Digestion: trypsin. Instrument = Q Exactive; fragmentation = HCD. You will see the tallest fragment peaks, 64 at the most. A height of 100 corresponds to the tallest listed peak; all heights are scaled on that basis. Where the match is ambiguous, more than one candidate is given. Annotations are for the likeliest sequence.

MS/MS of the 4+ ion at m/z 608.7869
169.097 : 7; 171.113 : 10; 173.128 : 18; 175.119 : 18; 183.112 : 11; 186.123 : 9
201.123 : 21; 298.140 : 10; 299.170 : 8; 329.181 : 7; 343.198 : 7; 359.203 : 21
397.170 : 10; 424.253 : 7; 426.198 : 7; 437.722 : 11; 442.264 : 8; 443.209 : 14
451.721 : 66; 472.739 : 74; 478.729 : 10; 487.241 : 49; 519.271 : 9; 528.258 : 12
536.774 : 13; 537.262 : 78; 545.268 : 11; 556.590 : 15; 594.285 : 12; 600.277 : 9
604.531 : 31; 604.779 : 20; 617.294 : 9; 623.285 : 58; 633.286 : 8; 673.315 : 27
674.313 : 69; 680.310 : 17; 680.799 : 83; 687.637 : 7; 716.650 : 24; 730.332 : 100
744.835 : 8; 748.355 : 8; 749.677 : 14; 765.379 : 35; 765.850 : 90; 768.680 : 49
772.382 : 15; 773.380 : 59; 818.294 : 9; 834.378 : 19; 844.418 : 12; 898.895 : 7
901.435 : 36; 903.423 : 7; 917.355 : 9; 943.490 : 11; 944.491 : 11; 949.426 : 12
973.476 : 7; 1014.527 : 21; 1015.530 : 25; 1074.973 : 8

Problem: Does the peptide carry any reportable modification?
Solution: No modifications to list.

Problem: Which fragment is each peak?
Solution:
175.119	y1
519.271	y5
472.739	y9^2
537.262	y10^2
623.285	y12^2
680.799	y13^2
730.332	y14^2
765.850	y15^2
834.378	y16^2
556.590	y16^3
898.895	y17^2
949.426	y18^2
633.286	y18^3
687.637	y19^3
716.650	y20^3
749.677	y21^3
768.680	y22^3
186.123	b2
765.379	b7
451.721	b8^2
973.476	b9
487.241	b9^2
536.774	b10^2
594.285	b11^2
680.310	b13^2
744.835	b14^2
600.277	b17^3
772.382	y7-H2O
169.097	b2-NH3
748.355	b7-NH3
443.209	b8-NH3^2
478.729	b9-NH3^2
528.258	b10-NH3^2
604.531	parent-NH3^4
171.113	int AV
604.779	parent-NH3^4+i

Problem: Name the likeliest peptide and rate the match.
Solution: KGVSYTEHAVDGDEPGRDAMAAR - near certain, 99%

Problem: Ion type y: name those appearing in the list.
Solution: y1, y5, y9, y10, y12, y13, y14, y15, y16, y17, y18, y19, y20, y21 and y22.

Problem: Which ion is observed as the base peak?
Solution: The ion y14^2 gives the peak at m/z 730.332; it corresponds to the last 14 residues (VDGDEPGRDAMAAR), charge 2+.

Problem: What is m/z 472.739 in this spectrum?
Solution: The peak at m/z 472.739 is y9^2: the last 9 residues (PGRDAMAAR), charge 2+.